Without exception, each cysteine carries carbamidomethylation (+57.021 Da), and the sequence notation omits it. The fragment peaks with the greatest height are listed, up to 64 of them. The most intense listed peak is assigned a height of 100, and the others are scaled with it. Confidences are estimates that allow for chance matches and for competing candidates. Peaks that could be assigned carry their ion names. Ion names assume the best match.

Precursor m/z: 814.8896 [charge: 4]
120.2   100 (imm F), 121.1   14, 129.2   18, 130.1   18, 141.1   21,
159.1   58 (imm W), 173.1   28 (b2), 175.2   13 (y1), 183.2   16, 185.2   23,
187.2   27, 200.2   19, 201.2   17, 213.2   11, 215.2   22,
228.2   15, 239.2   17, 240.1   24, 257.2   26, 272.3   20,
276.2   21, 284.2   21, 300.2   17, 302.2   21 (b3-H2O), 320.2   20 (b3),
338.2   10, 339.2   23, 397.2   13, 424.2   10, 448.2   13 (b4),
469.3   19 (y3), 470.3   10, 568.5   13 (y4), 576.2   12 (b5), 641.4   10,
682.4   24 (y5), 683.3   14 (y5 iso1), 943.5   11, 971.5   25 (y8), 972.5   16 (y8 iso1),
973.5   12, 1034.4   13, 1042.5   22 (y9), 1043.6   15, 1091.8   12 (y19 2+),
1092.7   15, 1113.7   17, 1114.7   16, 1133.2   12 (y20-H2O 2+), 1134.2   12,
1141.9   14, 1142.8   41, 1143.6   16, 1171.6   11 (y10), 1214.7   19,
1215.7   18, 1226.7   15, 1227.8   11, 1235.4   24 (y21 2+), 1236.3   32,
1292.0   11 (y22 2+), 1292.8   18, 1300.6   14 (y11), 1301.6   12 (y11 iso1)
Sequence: DGFQQVIWTDDATHTKLEEAGTMNVFFR
Estimated probability: 0.99
Competing matches: n/a
Modifications: none | Molecular formula: C145H214N38O46S | Explained intensity: 40% | Bonds covered: 15 of 27 | Stretches of unproven order: D1-G2, W8-T9, D10-L17, G21-M23

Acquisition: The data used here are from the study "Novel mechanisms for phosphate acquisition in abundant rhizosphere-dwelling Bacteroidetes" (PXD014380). The sample analysed here came from Flavobacterium sp. 316. Cultures in Minimal A medium (glucose) with 1.4 mM or 50 µM KH2PO4, harvested mid-exponential (~18 h); tryptic peptides, nanoLC reversed phase C18 (PepMap), Orbitrap Fusion, HCD with ion trap MS2, label-free quantification (MaxQuant). Sample conditions: strain: DSM2064 (UW101); treatment: phosphate replete; dose: 1.4 mM KH2PO4; medium: Minimal A medium with glucose. Digestion was done with trypsin. Acquisition was done on Orbitrap Fusion ETD. Fragment tolerance: 0.5 m/z.